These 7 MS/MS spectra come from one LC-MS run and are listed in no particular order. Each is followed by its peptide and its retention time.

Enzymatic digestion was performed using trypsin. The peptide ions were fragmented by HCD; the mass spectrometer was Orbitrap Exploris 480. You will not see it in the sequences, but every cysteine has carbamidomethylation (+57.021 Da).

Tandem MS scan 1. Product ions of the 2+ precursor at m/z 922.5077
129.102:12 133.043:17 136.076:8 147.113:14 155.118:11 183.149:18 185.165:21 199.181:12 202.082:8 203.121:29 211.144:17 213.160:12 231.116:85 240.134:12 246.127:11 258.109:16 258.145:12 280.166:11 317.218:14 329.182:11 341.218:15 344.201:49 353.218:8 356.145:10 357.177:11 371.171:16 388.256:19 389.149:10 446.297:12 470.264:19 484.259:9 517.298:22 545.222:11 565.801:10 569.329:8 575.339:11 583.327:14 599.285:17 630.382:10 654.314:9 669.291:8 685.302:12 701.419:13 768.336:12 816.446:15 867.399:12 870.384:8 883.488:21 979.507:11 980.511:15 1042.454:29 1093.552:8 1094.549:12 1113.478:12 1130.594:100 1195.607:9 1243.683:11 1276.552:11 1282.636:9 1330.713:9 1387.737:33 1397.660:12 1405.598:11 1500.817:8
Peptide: VMLIGSLPEESIETVVK (confidence 99%)
Fragment matches:
129.102 12 y1-H2O
133.043 17 ?
136.076 8 ?
147.113 14 y1
155.118 11 ?
183.149 18 ?
185.165 21 ?
199.181 12 ?
202.082 8 ?
203.121 29 a2
211.144 17 ?
213.160 12 ?
231.116 85 b2
240.134 12 int IGS-H2O
246.127 11 ?
258.109 16 ?
258.145 12 int IGS
280.166 11 ?
317.218 14 ?
329.182 11 ?
341.218 15 ?
344.201 49 b3
353.218 8 ?
356.145 10 int PEE
357.177 11 ?
371.171 16 ?
388.256 19 ?
389.149 10 ?
446.297 12 y4
470.264 19 ?
484.259 9 ?
517.298 22 ?
545.222 11 ?
565.801 10 y10++
569.329 8 ?
575.339 11 y5
583.327 14 b6-H2O
599.285 17 ?
630.382 10 ?
654.314 9 ?
669.291 8 ?
685.302 12 int PEESIE
701.419 13 ?
768.336 12 ?
816.446 15 ?
867.399 12 ?
870.384 8 ?
883.488 21 ?
979.507 11 ?
980.511 15 ?
1042.454 29 ?
1093.552 8 ?
1094.549 12 ?
1113.478 12 ?
1130.594 100 y10
1195.607 9 ?
1243.683 11 y11
1276.552 11 ?
1282.636 9 ?
1330.713 9 y12
1387.737 33 y13
1397.660 12 ?
1405.598 11 ?
1500.817 8 y14
Further peaks fit a co-eluting peptide: VIQEVSNLPLCLDSTNYDAIEAGLK (3+, m/z 921.47): b2 213.160, y3 317.218, b3 341.218, y4 388.256, b4 470.264, y5 517.298, b5 569.329, y6 630.382, y7 701.419, y8 816.446, b8 883.488, y9 979.507, y10 1093.552
Retention time: 71.6 min

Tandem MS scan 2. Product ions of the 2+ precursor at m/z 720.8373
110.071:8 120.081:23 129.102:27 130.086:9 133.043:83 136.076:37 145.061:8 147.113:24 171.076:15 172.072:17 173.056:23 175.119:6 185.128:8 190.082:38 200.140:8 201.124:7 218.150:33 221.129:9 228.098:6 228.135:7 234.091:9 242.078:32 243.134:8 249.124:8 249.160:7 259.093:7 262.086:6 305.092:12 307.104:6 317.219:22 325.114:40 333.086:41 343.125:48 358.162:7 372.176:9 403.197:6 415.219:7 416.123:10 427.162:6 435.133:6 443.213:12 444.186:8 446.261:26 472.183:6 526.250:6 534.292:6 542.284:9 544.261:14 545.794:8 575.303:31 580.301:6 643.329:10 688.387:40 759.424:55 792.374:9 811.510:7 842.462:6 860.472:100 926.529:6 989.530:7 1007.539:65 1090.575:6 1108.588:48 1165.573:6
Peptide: DGCTFTALEEVAK (confidence 99%)
Fragment matches:
110.071 8 ?
120.081 23 imm(F)
129.102 27 y1-H2O
130.086 9 y1-NH3
133.043 83 imm(C(cam))
136.076 37 ?
145.061 8 a2
147.113 24 y1
171.076 15 ?
172.072 17 ?
173.056 23 b2
175.119 6 ?
185.128 8 int AL
190.082 38 ?
200.140 8 y2-H2O
201.124 7 y2-NH3
218.150 33 y2
221.129 9 int TF-CO
228.098 6 ?
228.135 7 ?
234.091 9 int CT-CO
242.078 32 ?
243.134 8 int LE
249.124 8 int TF
249.160 7 ?
259.093 7 int EE
262.086 6 int CT
305.092 12 a3
307.104 6 ?
317.219 22 y3
325.114 40 ?
333.086 41 b3
343.125 48 ?
358.162 7 int EEV
372.176 9 int LEE
403.197 6 ?
415.219 7 int TALE
416.123 10 b4-H2O
427.162 6 ?
435.133 6 ?
443.213 12 int ALEE
444.186 8 ?
446.261 26 y4
472.183 6 ?
526.250 6 ?
534.292 6 ?
542.284 9 ?
544.261 14 ?
545.794 8 y10-H2O++
575.303 31 y5
580.301 6 ?
643.329 10 ?
688.387 40 y6
759.424 55 y7
792.374 9 ?
811.510 7 ?
842.462 6 y8-H2O
860.472 100 y8
926.529 6 ?
989.530 7 y9-H2O
1007.539 65 y9
1090.575 6 y10-H2O
1108.588 48 y10
1165.573 6 ?
Retention time: 62.0 min

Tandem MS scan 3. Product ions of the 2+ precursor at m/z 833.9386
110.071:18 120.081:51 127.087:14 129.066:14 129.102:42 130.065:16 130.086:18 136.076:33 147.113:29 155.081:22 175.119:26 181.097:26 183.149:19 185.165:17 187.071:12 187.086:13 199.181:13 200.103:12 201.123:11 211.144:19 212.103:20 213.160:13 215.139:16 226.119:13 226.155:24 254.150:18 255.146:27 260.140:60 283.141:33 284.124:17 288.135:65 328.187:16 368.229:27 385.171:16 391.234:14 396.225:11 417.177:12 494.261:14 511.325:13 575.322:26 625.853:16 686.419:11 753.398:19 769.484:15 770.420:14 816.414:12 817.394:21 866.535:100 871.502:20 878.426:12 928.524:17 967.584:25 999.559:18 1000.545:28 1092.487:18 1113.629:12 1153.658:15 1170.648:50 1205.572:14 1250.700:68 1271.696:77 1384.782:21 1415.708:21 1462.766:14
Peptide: TWEPGETPPLADILK (confidence 99%)
Fragment matches:
110.071 18 ?
120.081 51 ?
127.087 14 ?
129.066 14 ?
129.102 42 y1-H2O
130.065 16 ?
130.086 18 y1-NH3
136.076 33 ?
147.113 29 y1
155.081 22 ?
175.119 26 ?
181.097 26 ?
183.149 19 ?
185.165 17 ?
187.071 12 ?
187.086 13 ?
199.181 13 ?
200.103 12 ?
201.123 11 ?
211.144 19 ?
212.103 20 ?
213.160 13 ?
215.139 16 ?
226.119 13 ?
226.155 24 ?
254.150 18 ?
255.146 27 ?
260.140 60 a2
283.141 33 ?
284.124 17 int EPG
288.135 65 b2
328.187 16 ?
368.229 27 ?
385.171 16 int PGET
391.234 14 ?
396.225 11 ?
417.177 12 b3
494.261 14 int PPLAD
511.325 13 ?
575.322 26 ?
625.853 16 y12++
686.419 11 ?
753.398 19 ?
769.484 15 y7
770.420 14 ?
816.414 12 ?
817.394 21 ?
866.535 100 y8
871.502 20 ?
878.426 12 ?
928.524 17 ?
967.584 25 y9
999.559 18 ?
1000.545 28 ?
1092.487 18 ?
1113.629 12 ?
1153.658 15 ?
1170.648 50 ?
1205.572 14 ?
1250.700 68 y12
1271.696 77 ?
1384.782 21 ?
1415.708 21 ?
1462.766 14 ?
Retention time: 71.6 min

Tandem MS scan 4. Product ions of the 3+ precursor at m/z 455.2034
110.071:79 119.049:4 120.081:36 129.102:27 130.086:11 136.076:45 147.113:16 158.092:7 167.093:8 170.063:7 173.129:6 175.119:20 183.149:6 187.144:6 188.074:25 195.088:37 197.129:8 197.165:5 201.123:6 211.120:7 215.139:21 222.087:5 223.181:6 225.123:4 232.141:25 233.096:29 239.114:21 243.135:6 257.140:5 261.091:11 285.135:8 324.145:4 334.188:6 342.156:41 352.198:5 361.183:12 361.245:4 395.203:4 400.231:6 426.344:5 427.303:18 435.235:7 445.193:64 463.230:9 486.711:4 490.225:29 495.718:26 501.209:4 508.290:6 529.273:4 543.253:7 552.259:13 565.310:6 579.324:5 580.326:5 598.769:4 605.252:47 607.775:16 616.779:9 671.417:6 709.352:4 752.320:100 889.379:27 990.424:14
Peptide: MELTHFDEEGR (confidence 99%)
Fragment matches:
110.071 79 imm(H)
119.049 4 ?
120.081 36 imm(F)
129.102 27 ?
130.086 11 ?
136.076 45 ?
147.113 16 ?
158.092 7 y1-NH3
167.093 8 ?
170.063 7 ?
173.129 6 ?
175.119 20 y1
183.149 6 ?
187.144 6 int LT-CO
188.074 25 ?
195.088 37 ?
197.129 8 int LT-H2O
197.165 5 ?
201.123 6 ?
211.120 7 int TH-CO
215.139 21 int LT
222.087 5 ?
223.181 6 ?
225.123 4 int EL-H2O
232.141 25 y2
233.096 29 a2
239.114 21 int TH
243.135 6 int EL
257.140 5 int HF-CO
261.091 11 b2
285.135 8 int HF
324.145 4 ?
334.188 6 int LTH-H2O
342.156 41 ?
352.198 5 int LTH
361.183 12 y3
361.245 4 ?
395.203 4 ?
400.231 6 ?
426.344 5 ?
427.303 18 ?
435.235 7 ?
445.193 64 y7++
463.230 9 ?
486.711 4 y8-H2O++
490.225 29 y4
495.718 26 y8++
501.209 4 int THFD
508.290 6 ?
529.273 4 ?
543.253 7 y9-H2O++
552.259 13 y9++
565.310 6 ?
579.324 5 ?
580.326 5 ?
598.769 4 ?
605.252 47 y5
607.775 16 y10-H2O++
616.779 9 y10++
671.417 6 ?
709.352 4 ?
752.320 100 y6
889.379 27 y7
990.424 14 y8
Retention time: 49.4 min

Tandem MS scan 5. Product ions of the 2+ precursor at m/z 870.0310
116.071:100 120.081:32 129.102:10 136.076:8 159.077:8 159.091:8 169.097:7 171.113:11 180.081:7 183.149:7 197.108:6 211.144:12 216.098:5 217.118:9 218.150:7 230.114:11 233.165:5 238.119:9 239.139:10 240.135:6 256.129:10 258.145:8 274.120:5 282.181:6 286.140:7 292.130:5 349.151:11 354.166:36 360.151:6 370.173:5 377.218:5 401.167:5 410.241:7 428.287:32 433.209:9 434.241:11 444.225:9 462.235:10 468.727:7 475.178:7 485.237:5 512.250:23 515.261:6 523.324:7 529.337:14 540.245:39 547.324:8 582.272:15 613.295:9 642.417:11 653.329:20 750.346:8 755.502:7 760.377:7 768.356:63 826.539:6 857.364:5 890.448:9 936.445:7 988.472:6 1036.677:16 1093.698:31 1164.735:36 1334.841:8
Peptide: IGSFGIAGPLAIITPIAK (confidence 99%)
Fragment matches:
116.071 100 ?
120.081 32 imm(F)
129.102 10 y1-H2O
136.076 8 ?
159.077 8 ?
159.091 8 ?
169.097 7 ?
171.113 11 b2
180.081 7 ?
183.149 7 ?
197.108 6 ?
211.144 12 ?
216.098 5 ?
217.118 9 ?
218.150 7 y2
230.114 11 ?
233.165 5 ?
238.119 9 ?
239.139 10 ?
240.135 6 b3-H2O
256.129 10 ?
258.145 8 b3
274.120 5 int GSF-H2O
282.181 6 int PLA
286.140 7 ?
292.130 5 int GSF
349.151 11 int GSFG
354.166 36 ?
360.151 6 ?
370.173 5 ?
377.218 5 ?
401.167 5 ?
410.241 7 ?
428.287 32 y4
433.209 9 ?
434.241 11 a5
444.225 9 b5-H2O
462.235 10 b5
468.727 7 ?
475.178 7 ?
485.237 5 ?
512.250 23 ?
515.261 6 ?
523.324 7 ?
529.337 14 y5
540.245 39 ?
547.324 8 ?
582.272 15 ?
613.295 9 ?
642.417 11 y6
653.329 20 ?
750.346 8 ?
755.502 7 y7
760.377 7 ?
768.356 63 ?
826.539 6 y8
857.364 5 ?
890.448 9 ?
936.445 7 ?
988.472 6 ?
1036.677 16 y10
1093.698 31 y11
1164.735 36 y12
1334.841 8 y14
Retention time: 76.0 min

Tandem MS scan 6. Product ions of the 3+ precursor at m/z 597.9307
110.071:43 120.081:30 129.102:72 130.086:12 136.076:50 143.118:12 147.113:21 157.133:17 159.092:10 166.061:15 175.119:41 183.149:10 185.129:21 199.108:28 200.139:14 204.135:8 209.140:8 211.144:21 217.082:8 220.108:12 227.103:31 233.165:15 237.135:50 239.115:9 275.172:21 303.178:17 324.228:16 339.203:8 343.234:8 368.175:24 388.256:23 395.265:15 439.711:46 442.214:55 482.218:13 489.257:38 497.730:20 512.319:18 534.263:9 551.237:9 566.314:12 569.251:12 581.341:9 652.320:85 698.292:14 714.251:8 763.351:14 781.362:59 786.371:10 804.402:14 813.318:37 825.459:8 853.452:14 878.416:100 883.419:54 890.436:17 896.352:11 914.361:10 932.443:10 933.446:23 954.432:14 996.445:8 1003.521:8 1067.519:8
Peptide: VHMNSEDTPEYWQR (confidence 99%)
Fragment matches:
110.071 43 imm(H)
120.081 30 ?
129.102 72 ?
130.086 12 ?
136.076 50 imm(Y)
143.118 12 ?
147.113 21 ?
157.133 17 ?
159.092 10 imm(W)
166.061 15 ?
175.119 41 y1
183.149 10 ?
185.129 21 ?
199.108 28 int TP
200.139 14 ?
204.135 8 ?
209.140 8 a2
211.144 21 ?
217.082 8 int SE
220.108 12 ?
227.103 31 int PE
233.165 15 ?
237.135 50 b2
239.115 9 ?
275.172 21 ?
303.178 17 y2
324.228 16 ?
339.203 8 ?
343.234 8 ?
368.175 24 b3
388.256 23 ?
395.265 15 ?
439.711 46 y6++
442.214 55 ?
482.218 13 b4
489.257 38 y3
497.730 20 ?
512.319 18 ?
534.263 9 ?
551.237 9 b5-H2O
566.314 12 ?
569.251 12 b5
581.341 9 ?
652.320 85 y4
698.292 14 b6
714.251 8 ?
763.351 14 y5-H2O
781.362 59 y5
786.371 10 ?
804.402 14 ?
813.318 37 b7
825.459 8 ?
853.452 14 ?
878.416 100 y6
883.419 54 ?
890.436 17 ?
896.352 11 b8-H2O
914.361 10 b8
932.443 10 ?
933.446 23 ?
954.432 14 ?
996.445 8 ?
1003.521 8 ?
1067.519 8 ?
Retention time: 49.2 min

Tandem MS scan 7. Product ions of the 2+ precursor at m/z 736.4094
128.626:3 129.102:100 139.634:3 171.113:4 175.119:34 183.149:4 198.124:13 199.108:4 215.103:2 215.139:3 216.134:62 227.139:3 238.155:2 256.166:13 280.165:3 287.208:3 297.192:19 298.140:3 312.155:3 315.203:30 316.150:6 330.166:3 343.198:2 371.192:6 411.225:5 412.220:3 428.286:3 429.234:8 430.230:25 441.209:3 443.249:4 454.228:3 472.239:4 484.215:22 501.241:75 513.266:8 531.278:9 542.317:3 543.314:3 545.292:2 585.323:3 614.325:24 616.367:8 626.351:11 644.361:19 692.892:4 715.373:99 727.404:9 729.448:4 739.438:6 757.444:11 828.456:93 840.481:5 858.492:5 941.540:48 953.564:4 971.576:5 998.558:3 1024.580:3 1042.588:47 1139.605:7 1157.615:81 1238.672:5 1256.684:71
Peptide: SKVDTLITIPNDR (confidence 99%)
Fragment matches:
128.626 3 ?
129.102 100 ?
139.634 3 ?
171.113 4 ?
175.119 34 y1
183.149 4 ?
198.124 13 b2-H2O
199.108 4 b2-NH3
215.103 2 int VD
215.139 3 int TL
216.134 62 b2
227.139 3 ?
238.155 2 ?
256.166 13 ?
280.165 3 ?
287.208 3 a3
297.192 19 b3-H2O
298.140 3 int VDT-H2O
312.155 3 int DTL-H2O
315.203 30 b3
316.150 6 int VDT
330.166 3 int DTL
343.198 2 int KVD
371.192 6 ?
411.225 5 ?
412.220 3 b4-H2O
428.286 3 ?
429.234 8 int VDTL
430.230 25 b4
441.209 3 ?
443.249 4 int DTLI
454.228 3 ?
472.239 4 ?
484.215 22 y4-NH3
501.241 75 y4
513.266 8 b5-H2O
531.278 9 b5
542.317 3 ?
543.314 3 ?
545.292 2 ?
585.323 3 ?
614.325 24 y5
616.367 8 a6
626.351 11 b6-H2O
644.361 19 b6
692.892 4 y12++
715.373 99 y6
727.404 9 precursor-H2O++
729.448 4 a7
739.438 6 b7-H2O
757.444 11 b7
828.456 93 y7
840.481 5 b8-H2O
858.492 5 b8
941.540 48 y8
953.564 4 b9-H2O
971.576 5 b9
998.558 3 ?
1024.580 3 y9-H2O
1042.588 47 y9
1139.605 7 y10-H2O
1157.615 81 y10
1238.672 5 y11-H2O
1256.684 71 y11
Retention time: 55.1 min